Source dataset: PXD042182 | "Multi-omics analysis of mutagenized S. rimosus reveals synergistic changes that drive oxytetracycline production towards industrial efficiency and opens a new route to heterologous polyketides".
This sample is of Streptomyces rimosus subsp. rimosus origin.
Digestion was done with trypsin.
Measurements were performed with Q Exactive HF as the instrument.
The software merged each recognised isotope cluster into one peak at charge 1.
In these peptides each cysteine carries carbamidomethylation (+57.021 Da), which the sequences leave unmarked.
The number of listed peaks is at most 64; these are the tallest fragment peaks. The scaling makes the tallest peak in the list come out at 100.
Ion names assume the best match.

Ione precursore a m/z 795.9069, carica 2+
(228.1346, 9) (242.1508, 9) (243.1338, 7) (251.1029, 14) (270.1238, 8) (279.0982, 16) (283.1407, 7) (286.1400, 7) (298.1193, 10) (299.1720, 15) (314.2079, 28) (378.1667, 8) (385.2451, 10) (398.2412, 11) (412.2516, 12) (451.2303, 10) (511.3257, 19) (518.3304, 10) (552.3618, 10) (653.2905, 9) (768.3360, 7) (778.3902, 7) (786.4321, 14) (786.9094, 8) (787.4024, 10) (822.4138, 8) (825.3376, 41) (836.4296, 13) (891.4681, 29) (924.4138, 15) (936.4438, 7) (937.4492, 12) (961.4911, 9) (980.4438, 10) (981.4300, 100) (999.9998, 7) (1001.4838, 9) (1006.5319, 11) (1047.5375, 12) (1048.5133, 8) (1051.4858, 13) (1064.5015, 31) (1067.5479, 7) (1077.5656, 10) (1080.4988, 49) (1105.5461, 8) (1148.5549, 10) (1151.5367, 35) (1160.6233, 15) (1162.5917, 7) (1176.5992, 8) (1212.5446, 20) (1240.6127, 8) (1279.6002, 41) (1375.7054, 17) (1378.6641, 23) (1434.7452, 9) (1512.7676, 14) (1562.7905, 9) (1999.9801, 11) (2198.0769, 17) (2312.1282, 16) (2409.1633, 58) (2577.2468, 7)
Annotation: {"y(5)": 653.29, "y(7) +GD": 825.34, "y(8) +V": 924.41, "y(9) +G": 981.43, "y(10) +V": 1080.50, "y(11) +A": 1151.54, "y(13) +GA": 1279.60, "y(14) +V": 1378.66, "b(6)": 511.33, "parent-18^2": 786.91, "parent-17^2": 787.40, "internal-VGA": 228.13, "internal-AAV": 242.15, "internal-VGAA": 299.17}
Possible peptides:
  LVVGAAVGVGDEAYDR	0.99
Modified residues: none
Theoretical neutral mass: 1589.8049 Da
Precursor error: -3.6 ppm
Intensity explained: 38%
Protein match: Inosine-5'-monophosphate dehydrogenase (guaB2, A0ABY3Z4R1)
Precursor neutral mass: 1589.799 Da